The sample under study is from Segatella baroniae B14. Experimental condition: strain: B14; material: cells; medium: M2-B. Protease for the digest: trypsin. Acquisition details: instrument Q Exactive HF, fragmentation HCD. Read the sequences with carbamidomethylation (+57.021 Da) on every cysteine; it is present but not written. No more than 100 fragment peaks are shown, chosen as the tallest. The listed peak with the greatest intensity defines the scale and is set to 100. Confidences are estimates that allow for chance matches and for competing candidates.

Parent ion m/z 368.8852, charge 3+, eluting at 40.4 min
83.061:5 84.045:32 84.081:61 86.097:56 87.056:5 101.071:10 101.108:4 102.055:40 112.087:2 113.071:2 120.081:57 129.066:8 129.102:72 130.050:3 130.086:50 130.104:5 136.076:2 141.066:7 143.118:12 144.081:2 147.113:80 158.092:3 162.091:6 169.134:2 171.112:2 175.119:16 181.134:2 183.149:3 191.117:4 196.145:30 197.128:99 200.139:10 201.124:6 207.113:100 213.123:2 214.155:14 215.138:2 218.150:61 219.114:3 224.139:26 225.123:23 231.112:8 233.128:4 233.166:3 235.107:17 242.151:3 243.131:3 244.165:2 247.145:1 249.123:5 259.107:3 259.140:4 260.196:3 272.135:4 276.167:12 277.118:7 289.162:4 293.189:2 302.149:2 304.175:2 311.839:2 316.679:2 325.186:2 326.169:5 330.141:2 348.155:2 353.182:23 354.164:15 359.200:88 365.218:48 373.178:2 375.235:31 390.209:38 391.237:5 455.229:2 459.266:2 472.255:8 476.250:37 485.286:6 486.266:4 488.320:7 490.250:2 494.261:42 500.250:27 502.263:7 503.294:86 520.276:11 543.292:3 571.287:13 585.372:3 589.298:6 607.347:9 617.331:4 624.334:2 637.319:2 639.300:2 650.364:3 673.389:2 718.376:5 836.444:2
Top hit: KYVEPLVTR 90%
Theoretical neutral mass: 1103.6339 Da
Bonds covered: 6 of 8
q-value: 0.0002
Protein: Large ribosomal subunit protein bL17 (rplQ, D8E033)
Position in protein: 46-54
Organism: Segatella baroniae
Observed mass: 1103.634 Da
Labelled peaks:
m/z 84.08: Imm-K-NH3
m/z 86.10: Imm-L/I
m/z 102.06: Imm-E
m/z 84.05: Imm-E-H2O
m/z 375.24: y3
m/z 175.12: y1
m/z 276.17: y2
m/z 520.28: b4
m/z 502.26: b4-H2O
m/z 488.32: y4
m/z 391.24: b3
m/z 617.33: b5
m/z 259.14: y2-NH3
m/z 101.11: a1
m/z 585.37: y5
m/z 158.09: y1-NH3
m/z 136.08: Imm-Y
m/z 293.19: y5 2+
m/z 112.09: Imm-R-NH3